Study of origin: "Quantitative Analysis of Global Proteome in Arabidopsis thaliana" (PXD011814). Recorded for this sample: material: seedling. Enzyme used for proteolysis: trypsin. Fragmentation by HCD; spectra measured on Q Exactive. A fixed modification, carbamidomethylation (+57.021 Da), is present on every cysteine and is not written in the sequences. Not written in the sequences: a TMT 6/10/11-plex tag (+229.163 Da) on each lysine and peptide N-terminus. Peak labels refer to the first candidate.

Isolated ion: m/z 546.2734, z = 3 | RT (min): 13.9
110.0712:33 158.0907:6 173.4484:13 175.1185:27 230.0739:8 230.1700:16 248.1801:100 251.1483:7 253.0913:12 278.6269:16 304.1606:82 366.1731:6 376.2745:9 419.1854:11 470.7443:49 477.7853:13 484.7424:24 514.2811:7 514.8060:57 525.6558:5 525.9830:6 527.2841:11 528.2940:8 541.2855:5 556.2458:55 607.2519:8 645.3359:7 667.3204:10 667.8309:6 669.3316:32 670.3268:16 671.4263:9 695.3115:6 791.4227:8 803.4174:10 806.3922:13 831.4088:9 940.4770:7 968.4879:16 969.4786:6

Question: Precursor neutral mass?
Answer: Neutral mass = 3 × (m/z − 1.00728) = 1635.798 Da.

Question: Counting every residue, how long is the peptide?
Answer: Length: 12 residues.

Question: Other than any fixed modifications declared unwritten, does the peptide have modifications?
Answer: The answer is no.

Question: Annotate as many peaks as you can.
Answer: 110.0712 imm(H), 158.0907 y1-NH3, 175.1185 y1, 230.1700 tag ion, 251.1483 internal HI, 253.0913 internal HD, 278.6269 y4 2+, 304.1606 y2, 366.1731 internal IHD, 419.1854 y3, 484.7424 b7 2+, 541.2855 b8 2+, 556.2458 y4, 645.3359 b5, 667.3204 b10 2+, 669.3316 y5, 803.4174 a6, 806.3922 y6, 831.4088 b6, 940.4770 a7, 968.4879 b7

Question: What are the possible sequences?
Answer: GGDVSWHIHDER
Confidence: secure

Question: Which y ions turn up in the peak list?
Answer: y1, y2, y3, y4, y5 and y6.